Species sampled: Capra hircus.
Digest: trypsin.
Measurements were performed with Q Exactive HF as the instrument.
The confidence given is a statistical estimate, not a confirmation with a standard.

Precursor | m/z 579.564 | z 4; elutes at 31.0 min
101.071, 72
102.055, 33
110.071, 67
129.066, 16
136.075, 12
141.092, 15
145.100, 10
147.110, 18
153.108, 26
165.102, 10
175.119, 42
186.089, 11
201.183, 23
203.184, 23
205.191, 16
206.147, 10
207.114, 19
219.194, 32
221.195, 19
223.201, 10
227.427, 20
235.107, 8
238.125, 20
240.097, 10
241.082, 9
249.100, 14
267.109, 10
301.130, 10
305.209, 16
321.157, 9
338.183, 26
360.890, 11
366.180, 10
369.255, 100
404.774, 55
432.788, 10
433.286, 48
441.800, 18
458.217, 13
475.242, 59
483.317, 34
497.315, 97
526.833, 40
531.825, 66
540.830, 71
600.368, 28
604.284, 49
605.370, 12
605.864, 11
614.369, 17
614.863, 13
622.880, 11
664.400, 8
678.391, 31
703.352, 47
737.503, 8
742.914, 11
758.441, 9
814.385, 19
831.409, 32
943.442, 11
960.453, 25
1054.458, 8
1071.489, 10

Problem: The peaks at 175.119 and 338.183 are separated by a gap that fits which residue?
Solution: Gap 163.064: tyrosine (Y), residue mass 163.063.

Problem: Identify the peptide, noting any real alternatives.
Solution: [iTRAQ8plex]-K[iTRAQ8plex]AGQSFQEQVEHYR
Match confidence: confident

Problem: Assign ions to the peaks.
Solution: 101.071 immonium Q | 102.055 immonium E | 110.071 immonium H | 129.066 internal AG | 136.075 immonium Y | 175.119 y1 | 186.089 internal GQ | 207.114 internal SF-CO | 235.107 internal SF | 238.125 y3^2+ | 249.100 internal EH-H2O | 267.109 internal EH | 301.130 internal HY | 321.157 y2-NH3 | 338.183 y2 | 369.255 b1^2+ | 404.774 b2^2+ | 433.286 b3^2+ | 458.217 y3-NH3 | 475.242 y3 | 497.315 b4^2+ | 531.825 b5-H2O^2+ | 540.830 b5^2+ | 604.284 y4 | 605.370 b6-H2O^2+ | 605.864 b6-NH3^2+ | 614.369 b6^2+ | 678.391 b7^2+ | 703.352 y5 | 737.503 b1 | 742.914 b8^2+ | 814.385 y6-NH3 | 831.409 y6 | 943.442 y7-NH3 | 960.453 y7 | 1071.489 y8-NH3

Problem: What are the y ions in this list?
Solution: y1, y2, y3, y4, y5, y6 and y7.

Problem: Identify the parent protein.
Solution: U2 snRNP-associated SURP motif-containing protein (A0A8C2NGM6), residues 910 to 923; it is shared, with other genes numbering 8.